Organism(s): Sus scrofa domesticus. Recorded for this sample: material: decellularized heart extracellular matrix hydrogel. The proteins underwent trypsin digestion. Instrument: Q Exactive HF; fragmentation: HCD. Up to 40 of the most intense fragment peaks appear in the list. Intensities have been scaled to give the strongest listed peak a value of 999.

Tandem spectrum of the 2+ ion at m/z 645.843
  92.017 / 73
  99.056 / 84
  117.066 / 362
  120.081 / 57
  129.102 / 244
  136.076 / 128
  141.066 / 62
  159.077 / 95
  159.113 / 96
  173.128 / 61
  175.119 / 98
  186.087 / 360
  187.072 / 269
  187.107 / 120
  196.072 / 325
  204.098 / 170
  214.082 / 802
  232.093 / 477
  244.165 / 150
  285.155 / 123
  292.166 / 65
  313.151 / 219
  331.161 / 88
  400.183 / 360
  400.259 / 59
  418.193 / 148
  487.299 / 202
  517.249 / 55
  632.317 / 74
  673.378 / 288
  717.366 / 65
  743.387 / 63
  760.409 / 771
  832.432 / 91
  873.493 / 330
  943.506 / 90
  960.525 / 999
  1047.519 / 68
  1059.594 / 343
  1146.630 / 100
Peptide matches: {"(+57.02)-SSVSLSWSRPK": "85%", "none of these": "15%"}
PTMs: carbamidomethylation on the N-terminus
Monoisotopic mass: 1289.6728 Da
Explained intensity: 76%
Bonds covered: 8 of 10
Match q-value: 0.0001
Precursor neutral mass: 1289.671 Da
Annotated peaks:
117.07 a1
129.10 y1-H2O
159.11 int(SV-CO)
187.11 int(SV)
204.10 a2
214.08 b2-H2O
232.09 b2
244.17 y2
313.15 b3-H2O
331.16 b3
400.18 b4-H2O
418.19 b4
487.30 y4
517.25 int(SWSR)
673.38 y5
743.39 y6-NH3
760.41 y6
873.49 y7
943.51 y8-NH3
960.53 y8
1047.52 b9
1059.59 y9
1146.63 y10